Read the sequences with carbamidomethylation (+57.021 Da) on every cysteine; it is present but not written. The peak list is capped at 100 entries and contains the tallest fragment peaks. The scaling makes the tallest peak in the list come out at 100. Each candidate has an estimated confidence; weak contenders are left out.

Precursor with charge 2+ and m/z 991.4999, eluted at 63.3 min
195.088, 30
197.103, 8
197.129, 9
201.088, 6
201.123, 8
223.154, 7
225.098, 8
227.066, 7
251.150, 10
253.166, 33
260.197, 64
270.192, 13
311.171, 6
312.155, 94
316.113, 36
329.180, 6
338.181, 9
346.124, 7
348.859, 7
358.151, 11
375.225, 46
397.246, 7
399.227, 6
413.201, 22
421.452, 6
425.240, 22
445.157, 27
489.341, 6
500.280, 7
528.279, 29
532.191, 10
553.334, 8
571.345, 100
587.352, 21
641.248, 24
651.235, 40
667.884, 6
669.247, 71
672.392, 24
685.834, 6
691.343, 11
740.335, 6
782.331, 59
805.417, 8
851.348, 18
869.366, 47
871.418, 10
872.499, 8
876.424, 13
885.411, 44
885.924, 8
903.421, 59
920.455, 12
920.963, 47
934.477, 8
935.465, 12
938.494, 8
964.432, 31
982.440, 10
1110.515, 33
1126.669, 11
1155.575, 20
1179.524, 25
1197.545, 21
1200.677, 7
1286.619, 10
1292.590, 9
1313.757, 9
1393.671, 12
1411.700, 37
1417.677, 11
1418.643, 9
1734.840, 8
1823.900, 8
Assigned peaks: 260.197 = y2 +LK, 375.225 = y3 +D, 571.345 = y5 +PV, 672.392 = y6 +T, 872.499 = y8 +SL, 1200.677 = y11 +SLQ, 1313.757 = y12 +L, 316.113 = b3 +[Acetyl]-SDA, 445.157 = b4 +E, 532.191 = b5 +S, 669.247 = b6 +H, 782.331 = b7 +L, 869.366 = b8 +S, 982.440 = b9 +L, 1110.515 = b10 +Q, 1197.545 = b11 +S, 553.334 = y5-H2O, 227.066 = b2-H2O, 651.235 = b6-H2O, 851.348 = b8-H2O, 964.432 = b9-H2O, 1179.524 = b11-H2O, 1292.590 = b12-H2O, 1393.671 = b13-H2O, 641.248 = a6, 197.103 = SH-CO internal, 197.129 = PV internal, 201.088 = AE internal, 201.123 = LS internal, 223.154 = HL-CO internal, 225.098 = SH internal, 251.150 = HL internal, 311.171 = SLQ-H2O internal, 312.155 = PVD internal, 329.180 = SLQ internal, 338.181 = SHL internal, 413.201 = TPVD internal, 425.240 = PVDL internal
Proposed sequence: [Acetyl]-SDAESHLSLQSLTPVDLK
Probability correct: 90%
Modifications: acetylation on the N-terminus; Elemental formula: C85H140N22O32; Share of listed intensity explained: 63%; Backbone bonds with an ion: 13 of 17; Source protein: ER membrane protein complex subunit 2 (LMXM_17_0120, E9AQY7); Location: 2-19; Protein's organism: Leishmania mexicana; Residues whose order the peaks leave open: S1-A3, P14-V15, L17-K18

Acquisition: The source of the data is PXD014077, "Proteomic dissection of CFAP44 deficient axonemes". Taxonomy: Leishmania mexicana MHOM/GT/2001/U1103. Protease: trypsin. The peptide ions were fragmented by HCD; the mass spectrometer was Q Exactive.